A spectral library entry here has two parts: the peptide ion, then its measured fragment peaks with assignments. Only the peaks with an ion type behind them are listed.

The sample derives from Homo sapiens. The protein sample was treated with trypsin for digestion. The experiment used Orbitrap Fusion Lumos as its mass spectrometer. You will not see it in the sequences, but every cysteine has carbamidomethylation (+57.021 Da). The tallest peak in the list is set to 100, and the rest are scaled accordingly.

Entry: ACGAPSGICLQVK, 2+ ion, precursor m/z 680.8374
[129.102,22] y1-H2O
[147.112,16] y1
[232.074,10] b2
[289.096,58] b3
[332.139,16] a4
[360.132,9] b4
[501.273,45] y9 2+
[904.488,28] y8
[1001.544,100] y9
[1129.599,31] y11
Estimated probability: 99%

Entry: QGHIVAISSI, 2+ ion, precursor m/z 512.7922
[101.071,11] a1
[110.071,94] imm(H)
[132.101,59] y1
[186.087,8] b2
[201.123,32] y2-H2O
[219.133,75] y2
[288.154,16] y3-H2O
[306.167,18] y3
[323.145,29] b3
[394.726,11] b8-H2O 2+
[408.235,14] a4
[419.203,18] b4-NH3
[436.229,26] b4
[518.273,17] b5-NH3
[535.298,36] b5
[589.314,24] b6-NH3
[606.336,100] b6
[701.414,9] b7-H2O
[719.420,42] b7
[788.438,24] b8-H2O
[806.449,19] b8
[875.473,12] b9-H2O
Estimated probability: 99%

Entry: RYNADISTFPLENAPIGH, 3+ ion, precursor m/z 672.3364
[156.076,29] y1
[213.099,17] y2
[253.129,41] b4 2+
[340.186,19] internal-PLE
[423.235,91] y4
[474.251,40] y9 2+
[608.313,18] y6
[620.279,100] b5
[719.344,11] y7-H2O
[733.360,18] b6
[737.362,24] y7
[820.391,20] b7
[850.431,30] y8
[893.448,26] b16-NH3 2+
[921.443,55] b8
[947.494,80] y9
[1040.521,38] a9
[1068.508,55] b9
Estimated probability: 99%